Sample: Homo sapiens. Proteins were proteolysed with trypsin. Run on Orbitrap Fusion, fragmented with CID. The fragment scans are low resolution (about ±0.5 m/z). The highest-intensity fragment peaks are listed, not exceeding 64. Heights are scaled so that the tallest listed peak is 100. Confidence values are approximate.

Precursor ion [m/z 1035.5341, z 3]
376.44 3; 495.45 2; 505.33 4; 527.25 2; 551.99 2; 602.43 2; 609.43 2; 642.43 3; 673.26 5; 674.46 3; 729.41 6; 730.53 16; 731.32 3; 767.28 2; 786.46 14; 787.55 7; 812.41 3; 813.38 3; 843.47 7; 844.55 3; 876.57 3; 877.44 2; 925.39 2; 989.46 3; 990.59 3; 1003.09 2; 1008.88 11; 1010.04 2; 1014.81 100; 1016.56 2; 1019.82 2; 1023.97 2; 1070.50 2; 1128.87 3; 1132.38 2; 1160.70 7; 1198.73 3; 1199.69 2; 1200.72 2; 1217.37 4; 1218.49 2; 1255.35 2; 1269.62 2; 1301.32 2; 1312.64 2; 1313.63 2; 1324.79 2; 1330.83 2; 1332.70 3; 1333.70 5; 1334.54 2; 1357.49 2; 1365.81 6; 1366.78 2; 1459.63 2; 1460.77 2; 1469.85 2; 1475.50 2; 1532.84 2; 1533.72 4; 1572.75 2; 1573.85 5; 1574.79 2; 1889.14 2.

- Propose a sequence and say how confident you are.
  {"(+229.16)-VESGALGPEENFLSLDDILM(+15.99)SHEK(+229.16)": "high, 99%"}

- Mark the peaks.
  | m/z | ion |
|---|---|
| 505.33 | y2 |
| 551.99 | y7^2+ |
| 602.43 | b4 |
| 609.43 | y8^2+ |
| 642.43 | y3 |
| 729.41 | y4 |
| 730.53 | b12^2+ |
| 786.46 | b6 |
| 787.55 | b6 13C |
| 843.47 | b7 |
| 844.55 | b7 13C |
| 876.57 | y5 |
| 877.44 | y5 13C |
| 989.46 | y6 |
| 1198.73 | b10 |
| 1312.64 | b11 |
| 1313.63 | b11 13C |
| 1332.70 | y9 |
| 1459.63 | b12 |
| 1460.77 | b12 13C |
| 1532.84 | y11 |
| 1572.75 | b13 |

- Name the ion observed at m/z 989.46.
  m/z 989.46 corresponds to y6, i.e. the last 6 residues (LMSHEK), charge 1+.

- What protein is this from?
  DNA replication complex GINS protein PSF3 (GINS3, Q9BRX5), residues 8 to 31.